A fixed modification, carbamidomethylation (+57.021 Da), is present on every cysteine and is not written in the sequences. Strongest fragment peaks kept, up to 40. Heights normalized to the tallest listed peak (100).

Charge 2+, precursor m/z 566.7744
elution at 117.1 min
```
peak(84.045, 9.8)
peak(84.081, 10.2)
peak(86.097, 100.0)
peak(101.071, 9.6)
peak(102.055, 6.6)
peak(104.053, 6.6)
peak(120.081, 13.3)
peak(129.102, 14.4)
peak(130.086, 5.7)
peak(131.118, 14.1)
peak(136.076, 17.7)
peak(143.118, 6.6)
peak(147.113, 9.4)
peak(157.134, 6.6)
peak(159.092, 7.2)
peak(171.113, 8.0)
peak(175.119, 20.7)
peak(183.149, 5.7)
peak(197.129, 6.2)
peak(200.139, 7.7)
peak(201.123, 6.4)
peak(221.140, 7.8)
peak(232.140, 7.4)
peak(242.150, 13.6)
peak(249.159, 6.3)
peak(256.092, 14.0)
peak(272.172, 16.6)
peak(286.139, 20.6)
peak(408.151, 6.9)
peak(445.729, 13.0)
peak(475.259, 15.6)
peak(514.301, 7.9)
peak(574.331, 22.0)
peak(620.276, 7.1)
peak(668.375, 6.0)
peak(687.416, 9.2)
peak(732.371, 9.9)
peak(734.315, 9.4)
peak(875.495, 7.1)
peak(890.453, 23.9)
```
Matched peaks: y1 +R = 175.119 | y2 +G = 232.140 | y5 +SWD = 620.276 | y6 +N = 734.315 | b2 +LG = 171.113 | b3 +D = 286.139 | a2 = 143.118 | imm(L/I) = 86.097 | imm(W) = 159.092
Rank 1: LGDLNSWDGR (0.99)
Molecular formula: C48H73N15O17
Calculated mass: 1131.5309 Da
Mass error: +3.0 ppm
Bonds covered: 6 of 9
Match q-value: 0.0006
Observed mass: 1131.534 Da
Termini: one end was not made by the enzyme
Residues whose order the peaks leave open: L1-G2, S6-D8

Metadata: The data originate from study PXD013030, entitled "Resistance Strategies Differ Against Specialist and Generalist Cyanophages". Sample details: organism: Synechococcus; treatment: uninfected. Digest: trypsin. Fragmentation was carried out by HCD, with Q Exactive as the instrument.